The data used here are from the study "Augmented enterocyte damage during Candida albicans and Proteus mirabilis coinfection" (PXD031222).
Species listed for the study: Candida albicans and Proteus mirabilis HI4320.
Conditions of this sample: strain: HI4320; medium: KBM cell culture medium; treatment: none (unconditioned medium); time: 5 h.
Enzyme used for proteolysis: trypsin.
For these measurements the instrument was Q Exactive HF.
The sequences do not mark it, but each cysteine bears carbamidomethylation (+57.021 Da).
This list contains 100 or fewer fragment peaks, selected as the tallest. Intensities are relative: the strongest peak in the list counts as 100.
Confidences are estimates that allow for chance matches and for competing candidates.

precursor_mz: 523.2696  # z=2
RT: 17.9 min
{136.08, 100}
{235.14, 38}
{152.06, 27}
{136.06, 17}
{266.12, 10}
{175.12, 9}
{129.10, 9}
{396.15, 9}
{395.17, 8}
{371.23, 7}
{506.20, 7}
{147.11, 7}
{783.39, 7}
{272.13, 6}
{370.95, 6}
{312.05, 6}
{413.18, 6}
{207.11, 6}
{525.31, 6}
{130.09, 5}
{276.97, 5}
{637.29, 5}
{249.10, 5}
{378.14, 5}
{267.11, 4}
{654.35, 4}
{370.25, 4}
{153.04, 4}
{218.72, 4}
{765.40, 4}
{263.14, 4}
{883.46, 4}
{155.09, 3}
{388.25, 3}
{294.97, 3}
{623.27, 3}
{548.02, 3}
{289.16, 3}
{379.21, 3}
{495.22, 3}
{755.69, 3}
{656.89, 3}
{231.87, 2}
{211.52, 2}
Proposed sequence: YVEEHQIK
Conf.: very strong
Lower-ranked matches: nothing close
Modified residues: none
Elemental formula: C47H72N12O15
Precursor mass error: +0.6 ppm
Cleavages seen: 5 of 7
From protein: L-threonine dehydratase (ilvA, B4F1U4)
Observed mass: 1044.525 Da
Stretches of unproven order: Y1-V2, Q6-I7
What each peak is: 147.11 y1 +K, 388.25 y3 +QI, 525.31 y4 +H, 654.35 y5 +E, 783.39 y6 +E, 263.14 b2 +YV, 129.10 y1-H2O, 130.09 y1-NH3, 370.25 y3-H2O, 371.23 y3-NH3, 235.14 a2, 249.10 internal-EH-H2O, 266.12 internal-HQ, 267.11 internal-EH, 378.14 internal-EEH-H2O, 379.21 internal-HQI, 395.17 internal-EHQ, 396.15 internal-EEH, 495.22 internal-VEEH, 136.08 Y immonium